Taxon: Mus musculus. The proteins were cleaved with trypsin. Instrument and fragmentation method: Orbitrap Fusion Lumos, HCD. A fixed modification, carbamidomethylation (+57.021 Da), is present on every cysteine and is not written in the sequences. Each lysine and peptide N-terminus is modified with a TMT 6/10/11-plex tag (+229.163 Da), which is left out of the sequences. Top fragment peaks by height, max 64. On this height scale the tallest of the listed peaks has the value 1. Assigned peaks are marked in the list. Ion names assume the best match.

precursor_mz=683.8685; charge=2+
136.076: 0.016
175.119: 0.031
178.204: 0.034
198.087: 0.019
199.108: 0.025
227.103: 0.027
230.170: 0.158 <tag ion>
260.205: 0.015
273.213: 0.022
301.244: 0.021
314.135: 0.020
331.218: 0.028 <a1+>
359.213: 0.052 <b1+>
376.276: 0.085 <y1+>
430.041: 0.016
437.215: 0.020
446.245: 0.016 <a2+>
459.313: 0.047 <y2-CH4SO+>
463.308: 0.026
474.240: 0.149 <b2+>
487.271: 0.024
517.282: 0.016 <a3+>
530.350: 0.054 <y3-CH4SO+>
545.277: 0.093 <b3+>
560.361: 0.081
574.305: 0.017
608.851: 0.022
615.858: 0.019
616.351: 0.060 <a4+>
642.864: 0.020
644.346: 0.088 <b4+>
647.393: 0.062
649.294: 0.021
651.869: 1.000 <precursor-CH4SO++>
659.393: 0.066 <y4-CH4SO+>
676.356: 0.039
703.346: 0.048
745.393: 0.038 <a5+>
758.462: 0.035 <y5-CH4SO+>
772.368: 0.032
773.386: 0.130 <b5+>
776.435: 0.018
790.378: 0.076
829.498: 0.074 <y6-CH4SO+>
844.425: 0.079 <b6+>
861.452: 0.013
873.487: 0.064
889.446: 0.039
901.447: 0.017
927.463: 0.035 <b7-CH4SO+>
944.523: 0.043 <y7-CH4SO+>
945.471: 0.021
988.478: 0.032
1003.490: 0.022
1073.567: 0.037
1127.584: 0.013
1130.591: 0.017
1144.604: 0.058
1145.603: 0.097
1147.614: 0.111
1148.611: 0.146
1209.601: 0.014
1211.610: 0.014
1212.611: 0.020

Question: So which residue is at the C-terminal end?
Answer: Lysine, symbol K.

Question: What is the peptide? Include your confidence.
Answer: EDAVEAM(ox)K
Probability correct: 99%

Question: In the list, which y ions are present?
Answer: y1.